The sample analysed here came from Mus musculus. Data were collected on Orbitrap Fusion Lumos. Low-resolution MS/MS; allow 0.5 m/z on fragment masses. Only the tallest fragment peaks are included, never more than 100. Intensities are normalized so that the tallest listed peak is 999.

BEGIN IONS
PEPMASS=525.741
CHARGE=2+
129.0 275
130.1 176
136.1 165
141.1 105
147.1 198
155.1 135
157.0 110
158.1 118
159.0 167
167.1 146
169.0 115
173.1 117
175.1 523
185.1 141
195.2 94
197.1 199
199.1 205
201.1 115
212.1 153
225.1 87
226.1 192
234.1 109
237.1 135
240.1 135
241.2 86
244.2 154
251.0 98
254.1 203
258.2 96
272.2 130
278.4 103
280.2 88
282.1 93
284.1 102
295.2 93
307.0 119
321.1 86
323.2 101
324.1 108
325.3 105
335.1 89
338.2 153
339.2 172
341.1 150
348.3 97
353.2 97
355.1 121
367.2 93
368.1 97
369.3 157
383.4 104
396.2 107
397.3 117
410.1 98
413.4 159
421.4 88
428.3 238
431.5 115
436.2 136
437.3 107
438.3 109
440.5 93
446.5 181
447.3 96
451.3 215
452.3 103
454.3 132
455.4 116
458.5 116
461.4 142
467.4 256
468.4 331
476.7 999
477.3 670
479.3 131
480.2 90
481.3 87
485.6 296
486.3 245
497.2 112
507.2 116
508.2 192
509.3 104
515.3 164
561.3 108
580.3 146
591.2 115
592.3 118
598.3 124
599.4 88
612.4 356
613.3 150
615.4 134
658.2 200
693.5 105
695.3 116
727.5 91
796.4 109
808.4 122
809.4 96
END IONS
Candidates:
- RTPEQS[Phospho]PR (prob. 99%)
Calculated monoisotopic mass: 1049.4655 Da
Intensity explained: 21%
Neutral mass: 1049.467 Da
Order not fixed by the main ion series: R1-T2, E4-Q5
Assigned peaks:
| m/z | ion |
|---|---|
| 476.7 | prec-H3PO4++ |
| 175.1 | y1 |
| 612.4 | b5 |
| 129.0 | a1 |
| 338.2 | b3-NH3 |
| 613.3 | b5 iso1 |
| 240.1 | b2-H2O |
| 272.2 | y2 |
| 598.3 | y5-H3PO4 |
| 355.1 | b3 |
| 695.3 | y6-H3PO4 |
| 796.4 | y7-H3PO4 |
| 258.2 | b2 |